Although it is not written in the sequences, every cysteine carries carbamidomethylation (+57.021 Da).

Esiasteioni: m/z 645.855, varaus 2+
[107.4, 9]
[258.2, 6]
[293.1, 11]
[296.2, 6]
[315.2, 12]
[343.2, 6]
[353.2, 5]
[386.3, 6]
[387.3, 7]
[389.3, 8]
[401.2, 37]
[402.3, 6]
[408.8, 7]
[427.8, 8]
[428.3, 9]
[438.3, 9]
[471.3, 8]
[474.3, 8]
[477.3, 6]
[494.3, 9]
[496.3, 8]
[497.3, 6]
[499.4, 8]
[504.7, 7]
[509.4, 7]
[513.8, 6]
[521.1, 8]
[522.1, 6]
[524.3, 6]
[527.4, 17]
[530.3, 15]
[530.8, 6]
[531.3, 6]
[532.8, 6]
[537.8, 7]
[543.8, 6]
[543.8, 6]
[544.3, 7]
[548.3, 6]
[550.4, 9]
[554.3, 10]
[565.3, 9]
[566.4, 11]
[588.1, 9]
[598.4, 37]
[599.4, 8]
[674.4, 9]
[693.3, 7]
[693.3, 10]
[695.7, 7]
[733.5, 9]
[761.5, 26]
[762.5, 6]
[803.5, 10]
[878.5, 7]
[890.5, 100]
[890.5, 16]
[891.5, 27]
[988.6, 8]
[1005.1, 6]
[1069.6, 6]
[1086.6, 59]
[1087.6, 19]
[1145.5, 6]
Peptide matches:
1. SKVVLAYEPVW: 99%
Formula: C63H95N13O16 | Monoisotopic mass: 1289.7020 Da | Backbone bonds with an ion: 7 of 10 | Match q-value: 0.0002 | Protein: Triosephosphate isomerase (TPI1, P60174) | Species: Homo sapiens | Measured neutral mass: 1289.695 Da | Residues whose order the peaks leave open: S1-V3, V4-L5
Peaks accounted for: 315.2 [b3], 386.3 [a4], 401.2 [y3], 402.3 [y3 M+1], 494.3 [b9^2+], 499.4 [a5], 509.4 [b5-H2O], 527.4 [b5], 530.3 [y4], 598.4 [b6], 599.4 [b6 M+1], 693.3 [y5], 733.5 [a7], 761.5 [b7], 762.5 [b7 M+1], 890.5 [b8], 1069.6 [b10-NH3], 1086.6 [b10], 1087.6 [b10 M+1]

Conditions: The sample comes from Homo sapiens. Sample details: material: neural retina; clinical group: healthy (no visual impairment). Proteins were proteolysed with chymotrypsin. The instrument was timsTOF Pro 2. The fragment scans are low resolution (about ±0.5 m/z).